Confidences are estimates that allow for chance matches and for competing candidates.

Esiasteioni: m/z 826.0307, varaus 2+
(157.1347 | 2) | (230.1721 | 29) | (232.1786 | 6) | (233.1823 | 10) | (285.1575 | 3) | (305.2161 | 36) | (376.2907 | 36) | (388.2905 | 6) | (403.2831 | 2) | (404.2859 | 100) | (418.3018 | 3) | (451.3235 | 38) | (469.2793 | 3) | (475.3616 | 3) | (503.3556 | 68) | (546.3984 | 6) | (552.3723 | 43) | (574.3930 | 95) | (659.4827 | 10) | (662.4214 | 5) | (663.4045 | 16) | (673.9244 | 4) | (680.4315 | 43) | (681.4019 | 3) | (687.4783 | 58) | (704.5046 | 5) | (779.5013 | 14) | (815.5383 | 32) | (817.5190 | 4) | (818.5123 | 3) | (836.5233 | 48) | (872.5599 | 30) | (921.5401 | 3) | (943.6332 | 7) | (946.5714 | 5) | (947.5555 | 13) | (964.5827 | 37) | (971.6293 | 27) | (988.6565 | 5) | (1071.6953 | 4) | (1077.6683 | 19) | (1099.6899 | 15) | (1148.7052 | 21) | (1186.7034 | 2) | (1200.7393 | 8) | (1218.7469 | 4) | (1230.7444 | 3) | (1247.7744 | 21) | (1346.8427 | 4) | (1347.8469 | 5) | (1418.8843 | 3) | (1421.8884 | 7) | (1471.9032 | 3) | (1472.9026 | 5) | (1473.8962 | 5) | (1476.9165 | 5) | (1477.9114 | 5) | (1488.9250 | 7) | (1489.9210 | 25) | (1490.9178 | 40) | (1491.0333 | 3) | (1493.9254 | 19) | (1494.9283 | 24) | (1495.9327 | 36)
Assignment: [TMTpro]-VVAIQGVQTK[TMTpro]
Estimated probability: 0.99
Close rivals: none close
Calculated monoisotopic mass: 1650.0325 Da | Matched intensity: 76% | Backbone bonds with an ion: 9 of 9 | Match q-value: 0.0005 | From protein: Fibroblast growth factor 13 (Fgf13, P70377) | Residues: 111-120 | Neutral mass: 1650.047 Da
Peak annotations:
int(QGV): 285.1575
tag ion: 305.2161
a1: 376.2907
b1: 404.2859
y1: 451.3235
a2: 475.3616
b2: 503.3556
a3: 546.3984
y2: 552.3723
b3: 574.3930
a4: 659.4827
y3-18: 662.4214
y3-17: 663.4045
y3: 680.4315
b4: 687.4783
y4: 779.5013
b5: 815.5383
precursor-17^2: 817.5190
y5-18: 818.5123
y5: 836.5233
b6: 872.5599
a7: 943.6332
y6-18: 946.5714
y6-17: 947.5555
y6: 964.5827
b7: 971.6293
a8: 1071.6953
y7: 1077.6683
b8: 1099.6899
y8: 1148.7052
b9: 1200.7393
y9-17: 1230.7444
y9: 1247.7744

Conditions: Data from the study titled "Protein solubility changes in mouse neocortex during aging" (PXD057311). Sample species: Mus musculus. Sample details: run type: fraction series; material: neocortex; fraction: basic pH fraction 20. Cleaved with trypsin. Fragmentation by HCD; spectra measured on Orbitrap Exploris 480.